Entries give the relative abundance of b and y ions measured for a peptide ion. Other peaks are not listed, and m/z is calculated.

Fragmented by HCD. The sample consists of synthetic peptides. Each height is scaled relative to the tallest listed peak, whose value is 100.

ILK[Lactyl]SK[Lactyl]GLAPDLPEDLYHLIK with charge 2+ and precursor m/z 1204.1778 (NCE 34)
| 147.113 | 8 | y(1)+
| 227.175 | 11 | b(2)+
| 260.197 | 6 | y(2)+
| 373.281 | 13 | y(3)+
| 427.292 | 51 | b(3)+
| 510.340 | 37 | y(4)+
| 514.324 | 8 | b(4)+
| 673.403 | 25 | y(5)+
| 678.364 | 5 | y(11)++
| 771.461 | 11 | b(6)+
| 786.487 | 29 | y(6)+
| 884.545 | 8 | b(7)+
| 901.514 | 10 | y(7)+
| 955.582 | 5 | b(8)+
| 1127.609 | 45 | y(9)+
| 1240.694 | 37 | y(10)+
| 1452.773 | 100 | y(12)+
| 1523.810 | 39 | y(13)+
| 1636.895 | 5 | y(14)+
| 1693.916 | 25 | y(15)+

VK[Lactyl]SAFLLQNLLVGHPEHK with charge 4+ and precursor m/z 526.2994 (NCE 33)
| 147.113 | 16 | y(1)+
| 284.172 | 37 | y(2)+
| 300.192 | 23 | b(2)+
| 352.677 | 13 | y(6)++
| 359.710 | 6 | b(6)++
| 387.224 | 12 | b(3)+
| 402.212 | 24 | y(7)++
| 416.252 | 8 | b(7)++
| 458.261 | 19 | b(4)+
| 458.754 | 33 | y(8)++
| 510.267 | 100 | y(4)+
| 515.296 | 11 | y(9)++
| 572.317 | 21 | y(10)++
| 605.329 | 55 | b(5)+
| 636.346 | 28 | y(11)++
| 647.326 | 11 | y(5)+
| 692.888 | 13 | y(12)++
| 704.347 | 94 | y(6)+
| 718.413 | 63 | b(6)+
| 803.416 | 86 | y(7)+
| 831.497 | 9 | b(7)+
| 916.500 | 46 | y(8)+
| 1143.627 | 13 | y(10)+

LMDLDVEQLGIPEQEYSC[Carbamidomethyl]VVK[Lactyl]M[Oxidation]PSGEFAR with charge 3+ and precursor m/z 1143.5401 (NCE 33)
| 175.119 | 31 | y(1)+
| 245.132 | 7 | b(2)+
| 360.159 | 11 | b(3)+
| 393.224 | 20 | y(3)+
| 579.289 | 8 | y(5)+
| 763.373 | 100 | y(7)+
| 910.409 | 20 | y(8)+
| 944.439 | 8 | b(8)+
| 1110.525 | 17 | y(9)+
| 1209.593 | 16 | y(10)+

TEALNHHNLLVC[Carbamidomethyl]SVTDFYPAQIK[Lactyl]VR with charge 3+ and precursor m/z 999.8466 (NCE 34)
| 175.119 | 29 | y(1)+
| 231.098 | 7 | b(2)+
| 274.187 | 12 | y(2)+
| 302.135 | 8 | b(3)+
| 442.272 | 11 | y(7)++
| 459.215 | 14 | b(8)++
| 474.303 | 6 | y(3)+
| 515.757 | 37 | b(9)++
| 572.299 | 31 | b(10)++
| 587.388 | 5 | y(4)+
| 621.833 | 12 | b(11)++
| 666.321 | 8 | b(6)+
| 715.446 | 7 | y(5)+
| 786.483 | 9 | y(6)+
| 803.379 | 8 | b(7)+
| 883.536 | 100 | y(7)+
| 917.422 | 5 | b(8)+
| 1030.506 | 11 | b(9)+
| 1046.599 | 24 | y(8)+
| 1143.591 | 17 | b(10)+
| 1193.668 | 18 | y(9)+
| 1242.659 | 13 | b(11)+
| 1308.695 | 16 | y(10)+
| 1409.742 | 25 | y(11)+

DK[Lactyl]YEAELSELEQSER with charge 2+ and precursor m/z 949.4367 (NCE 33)
| 175.119 | 100 | y(1)+
| 304.162 | 11 | y(2)+
| 316.150 | 74 | b(2)+
| 391.194 | 12 | y(3)+
| 479.214 | 23 | b(3)+
| 519.252 | 11 | y(4)+
| 608.256 | 8 | b(4)+
| 648.295 | 16 | y(5)+
| 761.379 | 13 | y(6)+
| 808.336 | 9 | b(6)+
| 890.421 | 18 | y(7)+
| 977.453 | 51 | y(8)+
| 1090.537 | 26 | y(9)+
| 1219.580 | 15 | y(10)+
| 1290.617 | 28 | y(11)+
| 1419.660 | 12 | y(12)+

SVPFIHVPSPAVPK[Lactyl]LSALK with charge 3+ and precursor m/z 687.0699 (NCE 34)
| 147.113 | 13 | y(1)+
| 187.108 | 11 | b(2)+
| 260.197 | 4 | y(2)+
| 414.763 | 39 | y(7)++
| 418.266 | 8 | y(4)+
| 531.350 | 9 | y(5)+
| 548.342 | 3 | y(10)++
| 681.372 | 6 | b(6)+
| 780.440 | 10 | b(7)+
| 828.519 | 100 | y(7)+
| 927.587 | 10 | y(8)+
| 1095.677 | 5 | y(10)+
| 1132.615 | 4 | b(11)+
| 1182.709 | 4 | y(11)+
| 1279.762 | 28 | y(12)+

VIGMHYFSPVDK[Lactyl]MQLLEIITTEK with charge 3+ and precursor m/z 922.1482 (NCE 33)
| 147.113 | 19 | y(1)+
| 213.160 | 18 | b(2)+
| 270.181 | 11 | b(3)+
| 276.155 | 15 | y(2)+
| 377.203 | 38 | y(3)+
| 478.251 | 84 | y(4)+
| 538.281 | 22 | b(5)+
| 591.335 | 48 | y(5)+
| 701.344 | 39 | b(6)+
| 704.419 | 39 | y(6)+
| 723.858 | 27 | b(12)++
| 833.461 | 62 | y(7)+
| 848.412 | 37 | b(7)+
| 853.407 | 13 | b(14)++
| 935.444 | 58 | b(8)+
| 946.546 | 100 | y(8)+
| 1032.497 | 6 | b(9)+
| 1059.630 | 60 | y(9)+
| 1131.566 | 37 | b(10)+
| 1187.688 | 50 | y(10)+
| 1246.593 | 64 | b(11)+
| 1318.729 | 22 | y(11)+
| 1446.709 | 29 | b(12)+
| 1577.749 | 15 | b(13)+